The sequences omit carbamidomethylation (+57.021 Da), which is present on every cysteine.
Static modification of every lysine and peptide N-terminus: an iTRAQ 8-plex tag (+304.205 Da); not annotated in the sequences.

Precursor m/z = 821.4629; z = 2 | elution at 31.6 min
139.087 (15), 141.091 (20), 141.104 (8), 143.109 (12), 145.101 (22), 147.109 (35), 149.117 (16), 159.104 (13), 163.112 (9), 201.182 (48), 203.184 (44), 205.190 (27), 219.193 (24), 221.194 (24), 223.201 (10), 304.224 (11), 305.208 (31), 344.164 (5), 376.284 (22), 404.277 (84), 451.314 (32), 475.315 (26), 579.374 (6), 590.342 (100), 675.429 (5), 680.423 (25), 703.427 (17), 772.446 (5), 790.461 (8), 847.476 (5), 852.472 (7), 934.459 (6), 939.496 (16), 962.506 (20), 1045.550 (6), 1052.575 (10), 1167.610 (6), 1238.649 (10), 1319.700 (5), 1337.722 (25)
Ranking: {"VADISGDTQK": "99%"}
Theoretical neutral mass: 1640.9195 Da | Matched intensity: 54% | Bonds covered: 9 of 9 | Neutral mass: 1640.911 Da | Order taken from the database: none
Annotated peaks:
b3+: 590.342
b1+: 404.277
y1+: 451.314
intact tag: 305.208
b2+: 475.315
y3+: 680.423
a1+: 376.284
b7+: 962.506
b4+: 703.427
y6+: 939.496
y9+: 1238.649
y7+: 1052.575
b5+: 790.461
y5+: 852.472
y8+: 1167.610
y2+: 579.374
b8-H2O+: 1045.550
b5-H2O+: 772.446
b6+: 847.476
a4+: 675.429

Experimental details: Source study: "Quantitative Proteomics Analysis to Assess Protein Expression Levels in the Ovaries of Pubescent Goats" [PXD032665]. Species of origin: Capra hircus. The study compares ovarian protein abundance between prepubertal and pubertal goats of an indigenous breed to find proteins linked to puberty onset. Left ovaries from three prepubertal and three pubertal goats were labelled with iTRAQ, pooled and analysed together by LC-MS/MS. Conditions of this sample: strain: Anhui white goat; material: ovary; itraq mix: prepubertal and pubertal ovaries. Digested with trypsin. Acquisition was done on Q Exactive HF.